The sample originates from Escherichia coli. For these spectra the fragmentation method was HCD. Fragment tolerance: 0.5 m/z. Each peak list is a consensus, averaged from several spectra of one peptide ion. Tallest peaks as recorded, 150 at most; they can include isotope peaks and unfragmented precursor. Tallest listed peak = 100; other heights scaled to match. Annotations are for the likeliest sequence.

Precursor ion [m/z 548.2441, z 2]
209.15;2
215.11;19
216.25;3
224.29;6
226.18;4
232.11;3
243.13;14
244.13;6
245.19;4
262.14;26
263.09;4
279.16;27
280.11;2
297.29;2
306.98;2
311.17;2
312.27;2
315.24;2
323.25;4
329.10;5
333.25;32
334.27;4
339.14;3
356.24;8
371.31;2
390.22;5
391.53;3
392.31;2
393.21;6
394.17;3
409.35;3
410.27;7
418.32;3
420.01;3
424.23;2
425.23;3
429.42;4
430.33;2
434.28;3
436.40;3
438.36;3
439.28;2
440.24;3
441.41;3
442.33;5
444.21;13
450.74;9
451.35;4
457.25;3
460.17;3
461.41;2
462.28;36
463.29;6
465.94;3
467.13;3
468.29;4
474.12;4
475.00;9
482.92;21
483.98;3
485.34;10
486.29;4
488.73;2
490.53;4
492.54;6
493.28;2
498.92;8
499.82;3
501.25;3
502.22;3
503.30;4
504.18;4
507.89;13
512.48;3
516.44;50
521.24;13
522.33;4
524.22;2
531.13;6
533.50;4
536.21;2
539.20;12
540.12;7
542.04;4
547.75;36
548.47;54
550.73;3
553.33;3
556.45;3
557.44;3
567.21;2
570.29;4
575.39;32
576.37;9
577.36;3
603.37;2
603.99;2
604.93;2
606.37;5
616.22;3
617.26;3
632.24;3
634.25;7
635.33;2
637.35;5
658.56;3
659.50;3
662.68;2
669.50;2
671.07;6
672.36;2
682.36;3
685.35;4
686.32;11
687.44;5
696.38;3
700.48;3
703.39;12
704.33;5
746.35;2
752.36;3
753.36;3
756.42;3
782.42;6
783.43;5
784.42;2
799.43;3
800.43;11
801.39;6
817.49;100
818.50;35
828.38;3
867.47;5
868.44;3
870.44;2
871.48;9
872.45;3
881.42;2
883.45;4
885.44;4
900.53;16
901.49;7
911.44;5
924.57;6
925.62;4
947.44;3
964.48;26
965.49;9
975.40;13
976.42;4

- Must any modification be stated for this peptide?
  Yes, this peptide carries oxidation on M2.

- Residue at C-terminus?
  K (lysine).

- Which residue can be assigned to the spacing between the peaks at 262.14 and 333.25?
  The interval measures 71.11 and matches alanine (A), residue mass 71.04.

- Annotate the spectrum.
  - 262.14: y2
- 279.16: b2
- 333.25: y3
- 393.21: b3
- 444.21: y4-H2O
- 462.28: y4
- 463.29: y4 isotope
- 482.92: y8^2+
- 521.24: b4
- 522.33: b4 isotope
- 539.20: p-H2O^2+
- 575.39: y5
- 576.37: y5 isotope
- 686.32: y6-NH3
- 687.44: y6-NH3 isotope
- 703.39: y6
- 704.33: y6 isotope
- 746.35: b6-NH3
- 799.43: y7-H2O
- 800.43: y7-NH3
- 801.39: y7-NH3 isotope
- 817.49: y7
- 818.50: y7 isotope
- 964.48: y8
- 965.49: y8 isotope

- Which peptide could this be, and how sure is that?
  {"MM(ox)NQIEADK": "95%"}

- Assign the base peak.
  At m/z 817.49: y7, corresponding to the last 7 residues (NQIEADK), charge 1+.

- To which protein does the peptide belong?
  Biotin carboxyl carrier protein of acetyl-CoA carboxylase (accB, P0ABD8), residues 123 to 131.

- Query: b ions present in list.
  b2, b3 and b4.

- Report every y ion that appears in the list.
  y2, y3, y4, y5, y6, y7 and y8.